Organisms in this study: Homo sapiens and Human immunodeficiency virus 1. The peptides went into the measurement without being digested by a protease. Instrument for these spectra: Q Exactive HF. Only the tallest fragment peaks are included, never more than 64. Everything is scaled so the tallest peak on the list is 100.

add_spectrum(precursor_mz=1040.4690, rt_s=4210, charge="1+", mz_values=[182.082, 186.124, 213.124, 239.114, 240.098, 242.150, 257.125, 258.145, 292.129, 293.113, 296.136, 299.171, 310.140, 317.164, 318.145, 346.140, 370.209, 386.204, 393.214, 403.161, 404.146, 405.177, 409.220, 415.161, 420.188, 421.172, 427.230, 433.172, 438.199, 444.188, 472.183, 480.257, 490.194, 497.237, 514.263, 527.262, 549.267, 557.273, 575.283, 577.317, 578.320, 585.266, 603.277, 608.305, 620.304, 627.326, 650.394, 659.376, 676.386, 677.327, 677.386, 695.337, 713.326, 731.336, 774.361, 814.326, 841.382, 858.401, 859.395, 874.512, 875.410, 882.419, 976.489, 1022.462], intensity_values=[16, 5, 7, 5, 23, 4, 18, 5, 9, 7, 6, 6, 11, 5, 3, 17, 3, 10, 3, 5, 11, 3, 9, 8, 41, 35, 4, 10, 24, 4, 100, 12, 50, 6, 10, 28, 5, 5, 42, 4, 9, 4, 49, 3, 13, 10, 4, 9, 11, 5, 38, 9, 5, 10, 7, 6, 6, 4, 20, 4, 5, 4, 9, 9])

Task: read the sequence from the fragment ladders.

Since the precursor at m/z 1040.4690 has charge 1+, its neutral mass is 1039.462 Da.

For the y series, read from the C-terminus and start from water plus a proton (19.018):
y1 182.082: +163.064 = Y
y2 310.140: +128.058 = Q
y3 438.199: +128.059 = Q
y5 608.305: +170.106 = tentatively A + V, or G + L/I, order unknown
y6 695.337: +87.032 = S
y7 858.401: +163.064 = Y
How far from the last y ion to MH+? 182.07 = a gap that this step does not resolve

b ladder, read from the N-terminal end, beginning with a proton (1.007):
b ion 346.140: +345.133 = a gap that this step does not resolve
b ion 433.172: +87.032 = S
b ion 490.194: +57.022 = G
b ion 603.277: +113.083 = L/I
b ion 731.336: +128.059 = Q
b ion 859.395: +128.059 = Q
Subtracting water and the last b ion from MH+: 163.06 = Y

These singly charged ions give only part of the sequence: (182.07 Da)YSGLQQY. Each L may be isoleucine.

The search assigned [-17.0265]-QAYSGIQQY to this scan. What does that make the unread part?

Gap 182.07 -> [-17.0265]-QA (182.069)
Whole peptide: calculated 1039.461 Da, measured 1039.462.

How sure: 0.99
Peak assignments: 472.183 -> b5-H2O | 490.194 -> b5 | 603.277 -> b6 | 575.283 -> a6 | 420.188 -> y3-H2O | 438.199 -> y3 | 859.395 -> b8 | 257.125 -> int QQ | 346.140 -> b3 | 182.082 -> y1 | 310.140 -> y2 | 731.336 -> b7 | 433.172 -> b4 | 386.204 -> int SGIQ | 1022.462 -> precursor-H2O | 292.129 -> y2-H2O | 695.337 -> y6 | 415.161 -> b4-H2O | 841.382 -> b8-H2O | 299.171 -> int GIQ | 258.145 -> int SGI | 713.326 -> b7-H2O | 677.327 -> y6-H2O | 585.266 -> b6-H2O | 242.150 -> int IQ | 427.230 -> int GIQQ | 858.401 -> y7 | 608.305 -> y5 | 370.209 -> int IQQ | 318.145 -> a3 | 405.177 -> a4